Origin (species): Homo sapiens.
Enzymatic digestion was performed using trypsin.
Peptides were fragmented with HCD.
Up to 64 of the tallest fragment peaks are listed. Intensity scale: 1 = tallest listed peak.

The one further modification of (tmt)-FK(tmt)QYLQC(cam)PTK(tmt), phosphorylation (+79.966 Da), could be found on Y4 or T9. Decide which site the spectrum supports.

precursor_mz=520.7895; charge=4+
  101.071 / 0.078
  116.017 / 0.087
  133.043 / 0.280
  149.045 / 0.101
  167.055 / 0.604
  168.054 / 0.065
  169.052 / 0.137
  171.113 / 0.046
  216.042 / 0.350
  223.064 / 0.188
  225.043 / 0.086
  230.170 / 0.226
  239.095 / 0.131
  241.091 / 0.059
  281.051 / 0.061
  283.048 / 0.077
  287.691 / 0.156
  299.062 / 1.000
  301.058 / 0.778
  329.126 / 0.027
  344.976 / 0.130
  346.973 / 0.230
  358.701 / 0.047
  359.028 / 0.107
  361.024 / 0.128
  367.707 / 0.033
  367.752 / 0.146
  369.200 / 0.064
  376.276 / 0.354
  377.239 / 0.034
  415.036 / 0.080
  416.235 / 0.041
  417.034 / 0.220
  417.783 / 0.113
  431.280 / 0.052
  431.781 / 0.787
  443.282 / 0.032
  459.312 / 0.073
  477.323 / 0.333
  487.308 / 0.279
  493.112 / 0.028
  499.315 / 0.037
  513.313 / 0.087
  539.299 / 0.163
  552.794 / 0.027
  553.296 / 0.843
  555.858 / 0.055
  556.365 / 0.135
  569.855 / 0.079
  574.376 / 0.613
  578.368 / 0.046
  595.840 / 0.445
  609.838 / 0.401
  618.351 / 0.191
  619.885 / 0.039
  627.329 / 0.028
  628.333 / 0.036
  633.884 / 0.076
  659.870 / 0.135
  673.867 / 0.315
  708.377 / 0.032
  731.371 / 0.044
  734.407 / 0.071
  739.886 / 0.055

Modification at Y4 explains b4(2+) at 553.296, y3 at 574.376 and b5(2+) at 609.838; modification at T9 does not. Y4 carries the modification: (tmt)-FK(tmt)QY(ph)LQC(cam)PTK(tmt).

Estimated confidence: near certain, 99%
Peak identities:
553.296  b4(2+)
431.781  b3(2+)
574.376  y3
609.838  b5(2+)
376.276  y1
216.042  imm(Y(ph))
477.323  y2
673.867  b6(2+)
133.043  imm(C(cam))
230.170  tag ion
287.691  y3(2+)
367.752  b2(2+)
556.365  y3-18
101.071  imm(Q)
459.312  y2-18
734.407  y4
358.701  y4-18(2+)
377.239  b1
367.707  y4(2+)